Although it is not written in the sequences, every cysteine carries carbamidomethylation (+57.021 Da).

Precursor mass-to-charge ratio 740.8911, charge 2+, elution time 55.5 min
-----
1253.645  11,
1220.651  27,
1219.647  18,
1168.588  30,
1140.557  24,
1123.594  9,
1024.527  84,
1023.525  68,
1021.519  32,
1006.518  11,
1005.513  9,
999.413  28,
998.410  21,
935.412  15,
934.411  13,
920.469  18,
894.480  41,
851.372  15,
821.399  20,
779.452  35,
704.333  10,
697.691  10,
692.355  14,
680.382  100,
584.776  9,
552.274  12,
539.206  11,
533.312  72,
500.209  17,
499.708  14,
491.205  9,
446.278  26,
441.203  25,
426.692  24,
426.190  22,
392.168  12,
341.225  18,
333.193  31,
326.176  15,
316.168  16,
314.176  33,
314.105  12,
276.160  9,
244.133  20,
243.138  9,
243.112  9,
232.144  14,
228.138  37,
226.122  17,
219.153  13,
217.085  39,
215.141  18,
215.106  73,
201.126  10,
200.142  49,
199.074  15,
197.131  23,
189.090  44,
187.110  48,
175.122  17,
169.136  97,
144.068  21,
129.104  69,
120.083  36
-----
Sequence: NLITETYQEIEK - 0.90
Modified residues: none
Calculated monoisotopic mass: 1479.7457 Da
Explained intensity: 12%
Bonds covered: 3 of 11
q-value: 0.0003
Protein match: Putative motility gene repressor MogR (BTBSAS_40082, A0A1D2LUA1)
Position in protein: 47-58
Taxon: Brochothrix thermosphacta
Precursor neutral mass: 1479.768 Da
Ions assigned:
y1-H2O: 129.10
a2: 200.14
b2: 228.14
y2: 276.16
b3: 341.23
y9: 1140.56
y10: 1253.65

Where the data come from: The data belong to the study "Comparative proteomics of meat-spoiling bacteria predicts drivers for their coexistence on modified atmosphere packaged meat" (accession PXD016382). The enzyme used for digestion was trypsin. Fragment spectra were generated by HCD and measured on Q Exactive HF-X.